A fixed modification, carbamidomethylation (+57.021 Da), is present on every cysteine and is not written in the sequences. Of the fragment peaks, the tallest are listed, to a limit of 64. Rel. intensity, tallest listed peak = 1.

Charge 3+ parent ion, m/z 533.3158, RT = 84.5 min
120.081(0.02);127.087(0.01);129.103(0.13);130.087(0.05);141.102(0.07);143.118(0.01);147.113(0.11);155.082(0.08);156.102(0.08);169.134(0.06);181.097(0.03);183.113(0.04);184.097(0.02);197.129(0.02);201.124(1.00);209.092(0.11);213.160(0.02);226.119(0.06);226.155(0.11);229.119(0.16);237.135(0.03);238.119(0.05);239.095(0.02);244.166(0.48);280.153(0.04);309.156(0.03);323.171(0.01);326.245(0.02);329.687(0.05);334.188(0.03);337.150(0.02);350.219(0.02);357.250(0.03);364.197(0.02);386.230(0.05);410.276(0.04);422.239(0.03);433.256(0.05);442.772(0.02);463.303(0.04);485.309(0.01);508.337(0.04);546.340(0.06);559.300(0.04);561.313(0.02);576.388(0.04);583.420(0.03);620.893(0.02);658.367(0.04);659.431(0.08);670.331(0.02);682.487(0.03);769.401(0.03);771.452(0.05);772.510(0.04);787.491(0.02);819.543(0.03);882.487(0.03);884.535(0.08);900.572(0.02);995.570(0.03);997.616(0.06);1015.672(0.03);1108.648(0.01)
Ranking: {"DIEPGAPVHVLIIPK": 0.99}
Mods: none | Formula: C75H124N18O20 | Mass error: +1.0 ppm | Bonds covered: 9 of 14 | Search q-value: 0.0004 | Precursor neutral mass: 1596.926 Da | Residues the ladder does not order: D1-I2, P4-A6, P7-V8
Peak annotations: PG-CO internal = 127.087 | y1-H2O = 129.103 | y1-NH3 = 130.087 | y1 = 147.113 | PG internal = 155.082 | PV-CO internal = 169.134 | PV internal = 197.129 | a2 = 201.124 | VL internal = 213.160 | PGA internal = 226.119 | y2-H2O = 226.155 | b2 = 229.119 | VH internal = 237.135 | y2 = 244.166 | PGAP internal = 323.171 | VLI internal = 326.245 | PVH internal = 334.188 | HVL internal = 350.219 | y3 = 357.250 | y7²⁺ = 410.276 | PGAPV internal = 422.239 | PVHV internal = 433.256 | HVLI internal = 463.303 | y9²⁺ = 508.337 | PVHVL internal = 546.340 | PGAPVH internal = 559.300 | y5 = 583.420 | y12²⁺ = 620.893 | y6 = 682.487 | y7 = 819.543 | y9 = 1015.672

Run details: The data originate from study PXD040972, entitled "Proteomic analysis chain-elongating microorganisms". Conditions of this sample: organism: Clostridium kluyveri-dominated enrichment culture; material: cell pellet; medium: mineral medium. The protein sample was treated with trypsin for digestion. Instrument: Q Exactive, HCD.